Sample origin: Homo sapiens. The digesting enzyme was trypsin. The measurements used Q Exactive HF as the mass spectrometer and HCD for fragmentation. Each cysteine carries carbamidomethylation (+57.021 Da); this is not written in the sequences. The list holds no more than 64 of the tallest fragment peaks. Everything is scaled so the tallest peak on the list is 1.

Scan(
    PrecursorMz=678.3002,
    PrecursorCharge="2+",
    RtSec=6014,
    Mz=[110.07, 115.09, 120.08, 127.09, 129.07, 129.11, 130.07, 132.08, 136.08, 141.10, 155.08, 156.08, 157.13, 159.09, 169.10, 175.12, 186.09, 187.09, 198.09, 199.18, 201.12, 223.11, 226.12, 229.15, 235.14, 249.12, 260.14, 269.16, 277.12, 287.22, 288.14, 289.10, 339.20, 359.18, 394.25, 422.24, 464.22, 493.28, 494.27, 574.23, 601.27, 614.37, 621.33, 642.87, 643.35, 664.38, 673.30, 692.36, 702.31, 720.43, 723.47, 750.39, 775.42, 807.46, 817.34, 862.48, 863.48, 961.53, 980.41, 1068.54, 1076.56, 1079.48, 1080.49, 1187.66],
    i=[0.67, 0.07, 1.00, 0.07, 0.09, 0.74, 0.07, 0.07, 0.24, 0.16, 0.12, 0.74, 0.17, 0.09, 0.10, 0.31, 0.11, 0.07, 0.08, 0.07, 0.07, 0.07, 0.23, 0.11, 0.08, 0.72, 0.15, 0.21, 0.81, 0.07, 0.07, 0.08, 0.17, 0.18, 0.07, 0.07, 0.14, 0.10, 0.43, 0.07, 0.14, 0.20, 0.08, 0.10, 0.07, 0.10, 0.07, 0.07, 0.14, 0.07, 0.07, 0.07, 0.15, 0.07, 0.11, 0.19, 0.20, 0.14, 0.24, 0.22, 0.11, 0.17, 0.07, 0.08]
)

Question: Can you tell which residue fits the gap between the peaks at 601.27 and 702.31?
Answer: Delta = 101.04; match: threonine (T) (residue mass 101.05).

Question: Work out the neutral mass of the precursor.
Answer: 1354.586 Da, from (m/z − 1.00728) × 2.

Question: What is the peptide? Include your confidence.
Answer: FEVYDTHGPSGF
Conf.: very strong
Alternatives: none close

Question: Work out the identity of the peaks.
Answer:
imm. F: 120.08
b2: 277.12
a2: 249.12
imm. H: 110.07
y9: 980.41
imm. Y: 136.08
y10: 1079.48
y6: 601.27
y7: 702.31
y5: 464.22
y8: 817.34
y2: 223.11

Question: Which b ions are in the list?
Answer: b2.

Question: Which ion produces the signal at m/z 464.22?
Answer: That peak, m/z 464.22, is y5: the last 5 residues (GPSGF), charge 1+.